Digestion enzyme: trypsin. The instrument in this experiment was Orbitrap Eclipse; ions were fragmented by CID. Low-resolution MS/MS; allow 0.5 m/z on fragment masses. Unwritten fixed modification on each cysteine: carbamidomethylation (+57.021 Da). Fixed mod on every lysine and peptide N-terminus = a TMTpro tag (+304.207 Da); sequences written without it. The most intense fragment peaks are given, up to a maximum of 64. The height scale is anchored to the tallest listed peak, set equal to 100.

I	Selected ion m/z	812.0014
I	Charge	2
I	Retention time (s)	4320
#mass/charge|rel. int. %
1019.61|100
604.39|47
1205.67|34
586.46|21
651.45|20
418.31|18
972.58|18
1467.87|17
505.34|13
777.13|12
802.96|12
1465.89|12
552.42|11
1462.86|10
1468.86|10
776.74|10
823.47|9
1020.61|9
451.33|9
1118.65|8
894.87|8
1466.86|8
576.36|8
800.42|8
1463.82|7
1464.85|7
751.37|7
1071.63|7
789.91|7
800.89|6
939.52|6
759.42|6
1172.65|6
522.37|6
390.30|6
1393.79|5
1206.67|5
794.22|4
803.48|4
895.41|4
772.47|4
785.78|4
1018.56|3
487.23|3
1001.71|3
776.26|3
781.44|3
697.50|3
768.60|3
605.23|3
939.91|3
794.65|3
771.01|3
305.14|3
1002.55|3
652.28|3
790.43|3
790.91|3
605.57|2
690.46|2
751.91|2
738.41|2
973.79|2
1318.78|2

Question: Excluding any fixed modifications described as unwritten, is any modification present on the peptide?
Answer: Negative.

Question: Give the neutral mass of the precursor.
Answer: 1621.988 Da, where the mass equals 2 times (m/z − 1.00728).

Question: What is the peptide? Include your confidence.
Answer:
- ISVPVGDVTK: 0.99

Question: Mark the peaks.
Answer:
mz,ion
451.33,y1
552.42,y2
651.45,y3
823.47,y5
1019.61,y7
1118.65,y8
1205.67,y9
418.31,b1
505.34,b2
604.39,b3
800.42,b5
972.58,b7
1071.63,b8
1172.65,b9
1001.71,y7-H2O
487.23,b2-H2O
586.46,b3-H2O
390.30,a1
576.36,a3
802.96,precursor-H2O++
605.23,b3 13C
652.28,y3 13C
1020.61,y7 13C
1206.67,y9 13C

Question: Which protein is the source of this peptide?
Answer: ATP synthase subunit beta (atpD, A0A291QFM2), residues 91 to 100.

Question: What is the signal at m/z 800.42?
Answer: Identity of m/z 800.42: b5 - the first 5 residues (ISVPV), charge 1+.

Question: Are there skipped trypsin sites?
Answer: There are none.

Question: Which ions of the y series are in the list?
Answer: y1, y2, y3, y5, y7, y8 and y9.